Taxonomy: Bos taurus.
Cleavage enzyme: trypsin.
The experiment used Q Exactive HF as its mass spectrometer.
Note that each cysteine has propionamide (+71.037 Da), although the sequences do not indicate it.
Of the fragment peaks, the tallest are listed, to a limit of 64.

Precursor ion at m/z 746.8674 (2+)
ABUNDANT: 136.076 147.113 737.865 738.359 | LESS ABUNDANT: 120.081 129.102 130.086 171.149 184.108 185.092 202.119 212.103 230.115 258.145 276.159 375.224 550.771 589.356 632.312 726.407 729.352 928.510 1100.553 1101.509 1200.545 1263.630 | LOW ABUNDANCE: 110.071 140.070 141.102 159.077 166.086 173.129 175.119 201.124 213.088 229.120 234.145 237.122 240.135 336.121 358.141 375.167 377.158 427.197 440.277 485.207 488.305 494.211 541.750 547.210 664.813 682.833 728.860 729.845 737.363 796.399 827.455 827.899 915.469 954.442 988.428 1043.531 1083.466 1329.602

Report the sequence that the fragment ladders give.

The neutral mass of the precursor (m/z 746.8674, 2+) is 1491.720 Da.

Here is the y series, read from the C-terminus and starting from water plus a proton (19.018):
y1 147.113: +128.095 = K
y2 276.159: +129.046 = E
y3 375.224: +99.065 = V
y4 488.305: +113.081 = L/I
y5 589.356: +101.051 = T
y6 726.407: +137.051 = H
y7 827.455: +101.048 = T
y8 928.510: +101.055 = T
y9 1043.531: +115.021 = D
y10 1100.553: +57.022 = G
y11 1263.630: +163.077 = Y
The whole peptide (MH+) lies 229.10 above the last y ion, matching possibly Q + T (order not shown)

What the steps support is [229.10]YGDTTHTLVEK; they leave the rest open. L is written for L/I.

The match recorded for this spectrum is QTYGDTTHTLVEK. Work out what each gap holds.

229.10 = QT (calculated 229.106)
Calculated mass 1491.721 Da; observed 1491.720 Da.

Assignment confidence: very high
Marked peaks:
110.07,immonium H
129.10,y1-H2O+
130.09,y1-NH3+
136.08,immonium Y
147.11,y1+
201.12,int. VE-CO
202.12,a2+
212.10,b2-H2O+
213.09,b2-NH3+
229.12,int. VE
230.12,b2+
258.15,y2-H2O+
276.16,y2+
336.12,int. YGD
375.17,b3-H2O+
375.22,y3+
488.31,y4+
494.21,b9-H2O++
547.21,b5-H2O+
589.36,y5+
632.31,y11++
664.81,b12-H2O++
682.83,y12++
726.41,y6+
737.87,parent-H2O++
738.36,parent-NH3++
827.46,y7+
928.51,y8+
1043.53,y9+
1100.55,y10+
1200.55,b11-NH3+
1263.63,y11+
1329.60,b12-NH3+